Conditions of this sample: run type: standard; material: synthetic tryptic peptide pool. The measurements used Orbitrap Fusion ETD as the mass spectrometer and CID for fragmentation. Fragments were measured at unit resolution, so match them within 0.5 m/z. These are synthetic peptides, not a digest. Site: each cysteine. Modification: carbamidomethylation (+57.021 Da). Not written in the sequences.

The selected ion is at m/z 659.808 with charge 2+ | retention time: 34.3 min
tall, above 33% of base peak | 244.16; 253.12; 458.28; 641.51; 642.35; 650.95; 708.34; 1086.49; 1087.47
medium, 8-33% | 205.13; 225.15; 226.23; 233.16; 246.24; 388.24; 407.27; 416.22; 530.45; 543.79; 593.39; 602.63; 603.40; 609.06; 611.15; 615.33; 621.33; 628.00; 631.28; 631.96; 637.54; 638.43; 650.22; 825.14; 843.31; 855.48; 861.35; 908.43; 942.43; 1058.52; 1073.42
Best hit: TMGSSFSYPDVK (very strong, 99%)
Elemental formula: C58H87N13O20S; Calculated monoisotopic mass: 1317.5911 Da; Bonds covered: 7 of 11; Precursor neutral mass: 1317.601 Da; Stretches of unproven order: T1-M2, G3-S4, P9-D10, V11-K12
Ion assignments:
m/z 205.13: a(2)
m/z 233.16: b(2)
m/z 246.24: y(2)
m/z 458.28: y(4)
m/z 543.79: y(10)^2
m/z 603.40: y(5)-H2O
m/z 611.15: b(6)
m/z 621.33: y(5)
m/z 650.95: precursor-H2O^2
m/z 708.34: y(6)
m/z 843.31: b(8)-H2O
m/z 855.48: y(7)
m/z 861.35: b(8)
m/z 942.43: y(8)
m/z 1073.42: b(10)
m/z 1086.49: y(10)
m/z 1087.47: y(10) iso1